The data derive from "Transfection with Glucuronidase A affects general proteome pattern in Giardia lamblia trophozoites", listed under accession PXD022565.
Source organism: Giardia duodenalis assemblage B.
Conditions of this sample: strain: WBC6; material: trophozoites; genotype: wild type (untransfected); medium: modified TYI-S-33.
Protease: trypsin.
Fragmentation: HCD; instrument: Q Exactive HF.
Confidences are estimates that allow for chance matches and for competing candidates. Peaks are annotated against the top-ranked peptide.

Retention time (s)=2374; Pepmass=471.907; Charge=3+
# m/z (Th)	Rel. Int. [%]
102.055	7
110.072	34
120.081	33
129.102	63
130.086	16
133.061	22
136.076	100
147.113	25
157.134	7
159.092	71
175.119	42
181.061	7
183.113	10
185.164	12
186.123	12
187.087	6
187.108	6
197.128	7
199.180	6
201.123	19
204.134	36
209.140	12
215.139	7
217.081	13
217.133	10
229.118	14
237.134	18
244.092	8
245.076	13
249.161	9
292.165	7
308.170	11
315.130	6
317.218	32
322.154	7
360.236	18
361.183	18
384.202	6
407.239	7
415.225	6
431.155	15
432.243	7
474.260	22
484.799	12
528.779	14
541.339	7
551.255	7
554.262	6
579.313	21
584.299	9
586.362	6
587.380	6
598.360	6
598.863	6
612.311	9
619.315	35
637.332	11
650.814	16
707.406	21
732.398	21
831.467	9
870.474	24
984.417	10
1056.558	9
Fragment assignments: 147.113: y1+, 204.134: y2+, 317.218: y3+, 432.243: y4+, 579.313: y5+, 707.406: y6+, 870.474: y7+, 1056.558: y8+, 528.779: y8++, 650.814: y10++, 229.118: b2+, 129.102: y1-H2O+, 130.086: y1-NH3+, 186.123: y2-H2O+, 187.108: y2-NH3+, 584.299: y9-H2O++, 201.123: a2+, 217.081: int. DE-CO, 245.076: int. DE, 292.165: int. YK, 431.155: int. DEW, 554.262: int. YKFD, 102.055: Imm-E, 120.081: Imm-F, 136.076: Imm-Y, 159.092: Imm-W
Ranked matches: {"IDEWYKFDIGK": 0.99}
Backbone bonds with an ion: 10 of 10
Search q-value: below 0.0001
Source protein: 40S ribosomal protein S4 (QR46_0942, A0A132NYA8)
Location: 169-179
Precursor neutral mass: 1412.699 Da
Another precursor seems to contribute: DQAVHVPFGVVLGSDGKR, charge 4, m/z 471.00; its peaks: 175.119: y1+, 244.092: b2+, 315.130: b3+, 360.236: y3+, 551.255: b5+, 619.315: y6+, 732.398: y7+, 831.467: y8+